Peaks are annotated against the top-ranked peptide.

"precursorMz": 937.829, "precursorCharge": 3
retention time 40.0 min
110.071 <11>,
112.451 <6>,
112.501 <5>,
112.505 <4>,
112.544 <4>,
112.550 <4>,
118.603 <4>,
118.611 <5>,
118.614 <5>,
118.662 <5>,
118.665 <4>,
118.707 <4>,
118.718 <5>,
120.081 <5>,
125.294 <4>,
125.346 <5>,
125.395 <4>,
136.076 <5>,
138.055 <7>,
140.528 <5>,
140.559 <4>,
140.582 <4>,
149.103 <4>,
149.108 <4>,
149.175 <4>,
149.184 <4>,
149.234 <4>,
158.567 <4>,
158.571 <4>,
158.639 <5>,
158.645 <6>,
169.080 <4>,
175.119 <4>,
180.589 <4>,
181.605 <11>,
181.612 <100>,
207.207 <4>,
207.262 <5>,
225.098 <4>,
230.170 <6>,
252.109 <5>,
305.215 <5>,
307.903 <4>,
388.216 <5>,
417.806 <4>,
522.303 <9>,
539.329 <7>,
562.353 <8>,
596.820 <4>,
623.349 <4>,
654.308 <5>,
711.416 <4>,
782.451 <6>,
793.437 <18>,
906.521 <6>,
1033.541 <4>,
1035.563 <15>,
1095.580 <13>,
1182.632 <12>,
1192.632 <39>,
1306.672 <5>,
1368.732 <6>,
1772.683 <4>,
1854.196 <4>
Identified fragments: 175.119 = y1 +R, 539.329 = y5, 711.416 = y7 +AT, 782.451 = y8 +A, 1095.580 = y11 +PSE, 1192.632 = y12 +P, 596.820 = y12 2+, 1306.672 = y13 +N, 562.353 = b3 +(+304.21)-GSI, 793.437 = b6 +SSG, 906.521 = b7 +L, 1035.563 = b8 +E, 1182.632 = b9 +F, 1368.732 = b11 +VS, 522.303 = y5-NH3, 623.349 = y6-NH3, 110.071 = immonium H, 120.081 = immonium F, 305.215 = whole tag
Top hit: (+304.21)-GSISSGLEFVSHNPPSEAATPPVAR
Chance of being right: 99%
Mods: a TMTpro tag on the N-terminus
Elemental formula: C117[13C]7H196N32[15N]2O40
Explained intensity: 37%
Bond coverage: 13 of 24
Species: Homo sapiens
Precursor neutral mass: 2810.465 Da
Stretches of unproven order: G1-I3, S4-G6, V10-S11, P15-E17, A19-T20, P21-A24

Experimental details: organism=Homo sapiens. Sample conditions: material: Merkel cell carcinoma cells. Enzyme: trypsin. Spectra were acquired by HCD fragmentation; the instrument was Orbitrap Eclipse.